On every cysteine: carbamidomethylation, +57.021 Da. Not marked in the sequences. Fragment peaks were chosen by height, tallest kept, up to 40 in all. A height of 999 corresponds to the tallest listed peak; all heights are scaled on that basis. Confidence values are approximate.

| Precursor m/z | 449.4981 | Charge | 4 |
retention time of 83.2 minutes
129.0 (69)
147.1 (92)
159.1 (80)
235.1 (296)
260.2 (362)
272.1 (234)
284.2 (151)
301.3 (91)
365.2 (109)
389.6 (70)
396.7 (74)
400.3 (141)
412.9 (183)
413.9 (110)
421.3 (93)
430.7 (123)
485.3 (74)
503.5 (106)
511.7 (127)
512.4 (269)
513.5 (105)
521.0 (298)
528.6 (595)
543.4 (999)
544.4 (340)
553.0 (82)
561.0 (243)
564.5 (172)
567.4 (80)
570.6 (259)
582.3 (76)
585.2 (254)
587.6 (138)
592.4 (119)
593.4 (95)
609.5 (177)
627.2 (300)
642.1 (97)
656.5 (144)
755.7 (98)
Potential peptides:
1) DFHINLYHVLPWLK - 99%
Molecular formula: C89H127N21O19
Precursor error: +0.9 ppm
Cleavages seen: 10 of 13
Fragment matches: y1-H2O at 129.0 | y1 at 147.1 | Imm-W at 159.1 | a2 at 235.1 | y2 at 260.2 | b3 at 400.3 | a4 at 485.3 | b8-H2O++ or y12+++ at 511.7 | b8++ at 521.0 | y8++ at 528.6 | y4 at 543.4 | y4 iso1 at 544.4 | y13+++ at 561.0 | b9++ at 570.6 | y9++ at 585.2 | b10++ or b5 at 627.2 | y10++ at 642.1 | y5 at 656.5 | y6 at 755.7

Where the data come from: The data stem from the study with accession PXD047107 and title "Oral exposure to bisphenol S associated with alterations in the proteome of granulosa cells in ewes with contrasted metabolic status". Source species: Ovis aries. Experimental condition: strain: Ile-de-France; material: granulosa cells from preovulatory follicles; fraction: gel band 1. Enzyme used for proteolysis: trypsin. Run on LTQ Orbitrap Velos. Expect fragment mass errors of up to 0.5 m/z.